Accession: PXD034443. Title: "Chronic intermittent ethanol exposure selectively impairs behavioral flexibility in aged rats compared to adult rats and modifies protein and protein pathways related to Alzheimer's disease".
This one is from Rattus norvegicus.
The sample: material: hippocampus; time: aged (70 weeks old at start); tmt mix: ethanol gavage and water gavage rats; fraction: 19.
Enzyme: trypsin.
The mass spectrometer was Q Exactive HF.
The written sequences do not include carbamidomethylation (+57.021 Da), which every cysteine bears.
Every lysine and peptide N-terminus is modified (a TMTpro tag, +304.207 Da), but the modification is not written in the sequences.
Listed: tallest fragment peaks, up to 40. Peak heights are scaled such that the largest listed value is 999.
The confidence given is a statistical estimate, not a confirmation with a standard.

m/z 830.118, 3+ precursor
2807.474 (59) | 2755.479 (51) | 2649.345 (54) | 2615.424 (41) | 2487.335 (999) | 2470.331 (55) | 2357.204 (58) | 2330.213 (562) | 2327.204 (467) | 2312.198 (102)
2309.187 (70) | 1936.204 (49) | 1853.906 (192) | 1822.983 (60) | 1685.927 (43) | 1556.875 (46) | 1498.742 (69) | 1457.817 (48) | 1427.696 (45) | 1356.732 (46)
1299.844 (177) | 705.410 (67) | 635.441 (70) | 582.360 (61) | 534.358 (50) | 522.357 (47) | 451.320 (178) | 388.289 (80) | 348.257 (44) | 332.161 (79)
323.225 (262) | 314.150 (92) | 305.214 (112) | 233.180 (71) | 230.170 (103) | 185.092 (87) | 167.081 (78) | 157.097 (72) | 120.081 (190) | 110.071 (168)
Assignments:
whole tag 305.214
a1 348.257
y1 451.320
y2 522.357
y3 635.441
b4 705.410
y10 1356.732
b11 1427.696
b15 1853.906
Match: ASIEIANESGETPLDIAK, carrying a sodium ion in place of a proton (+21.982 Da) at an undetermined site (weak)
Measured neutral mass: 2487.332 Da